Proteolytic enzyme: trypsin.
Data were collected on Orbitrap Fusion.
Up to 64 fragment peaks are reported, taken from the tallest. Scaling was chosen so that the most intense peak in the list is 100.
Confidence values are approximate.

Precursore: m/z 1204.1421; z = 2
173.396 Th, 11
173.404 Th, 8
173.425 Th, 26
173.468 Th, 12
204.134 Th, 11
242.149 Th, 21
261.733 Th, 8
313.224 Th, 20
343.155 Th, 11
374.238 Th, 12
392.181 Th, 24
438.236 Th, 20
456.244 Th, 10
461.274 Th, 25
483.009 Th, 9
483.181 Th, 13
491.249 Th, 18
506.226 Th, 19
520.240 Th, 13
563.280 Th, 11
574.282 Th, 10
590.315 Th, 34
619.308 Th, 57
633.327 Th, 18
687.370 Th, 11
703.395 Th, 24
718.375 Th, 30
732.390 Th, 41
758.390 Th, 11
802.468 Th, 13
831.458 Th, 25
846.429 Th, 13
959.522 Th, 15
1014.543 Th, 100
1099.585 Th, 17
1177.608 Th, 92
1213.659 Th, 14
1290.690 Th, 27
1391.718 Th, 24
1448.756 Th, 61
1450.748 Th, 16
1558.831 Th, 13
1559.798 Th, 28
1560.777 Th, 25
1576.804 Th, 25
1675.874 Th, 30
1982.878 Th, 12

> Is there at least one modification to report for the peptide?
Nope.

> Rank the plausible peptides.
* IGAVDYLVQGTIYPDVIESGLGK, almost certain, 99%

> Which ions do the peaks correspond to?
{"204.13": "y2", "242.15": "b3", "374.24": "y4", "392.18": "internal-DYL", "438.24": "b5-H2O", "456.24": "b5", "461.27": "y5", "491.25": "internal-VDYL", "590.32": "y6", "619.31": "b6", "687.37": "y13-H2O²⁺", "703.40": "y7", "732.39": "b7", "802.47": "y8", "831.46": "b8", "959.52": "b9", "1014.54": "y10", "1099.59": "b11-H2O", "1177.61": "y11", "1290.69": "y12", "1448.76": "y14", "1559.80": "y15-NH3", "1576.80": "y15", "1675.87": "y16"}